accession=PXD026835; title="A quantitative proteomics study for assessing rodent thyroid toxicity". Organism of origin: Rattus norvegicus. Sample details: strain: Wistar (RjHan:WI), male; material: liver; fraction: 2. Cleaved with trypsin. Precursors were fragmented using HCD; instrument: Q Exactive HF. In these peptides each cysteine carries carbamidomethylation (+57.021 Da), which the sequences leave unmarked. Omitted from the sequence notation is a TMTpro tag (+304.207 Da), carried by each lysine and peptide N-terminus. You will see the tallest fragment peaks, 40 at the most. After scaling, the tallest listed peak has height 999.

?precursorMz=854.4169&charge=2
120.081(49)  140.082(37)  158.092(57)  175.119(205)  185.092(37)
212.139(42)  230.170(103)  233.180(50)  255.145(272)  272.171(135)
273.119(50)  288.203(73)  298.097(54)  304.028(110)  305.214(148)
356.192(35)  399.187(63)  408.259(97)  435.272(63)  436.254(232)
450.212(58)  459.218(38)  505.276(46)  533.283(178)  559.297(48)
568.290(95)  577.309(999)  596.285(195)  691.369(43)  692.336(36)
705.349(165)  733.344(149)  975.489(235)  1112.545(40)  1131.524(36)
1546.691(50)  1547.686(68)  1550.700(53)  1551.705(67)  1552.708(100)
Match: MCHPSVDGFTPR, probability 99%
Mods: only the fixed ones | Organism: Rattus norvegicus | Neutral mass: 1706.819 Da | Residues the ladder does not order: P4-V6, G8-T10
Assigned peaks: [(577.309, "y(5)"), (255.145, "y(2)-NH3"), (975.489, "y(9)"), (436.254, "b(1)"), (175.119, "y(1)"), (596.285, "b(2)"), (705.349, "a(3)"), (733.344, "b(3)"), (305.214, "cleaved tag"), (272.171, "y(2)"), (408.259, "a(1)"), (568.290, "a(2)"), (399.187, "int(PSVD)"), (158.092, "y(1)-NH3"), (298.097, "int(CH)"), (120.081, "imm(F)"), (559.297, "y(5)-H2O"), (1112.545, "y(10)"), (185.092, "int(PS)"), (1131.524, "b(7)"), (692.336, "y(6)"), (356.192, "y(3)-NH3")]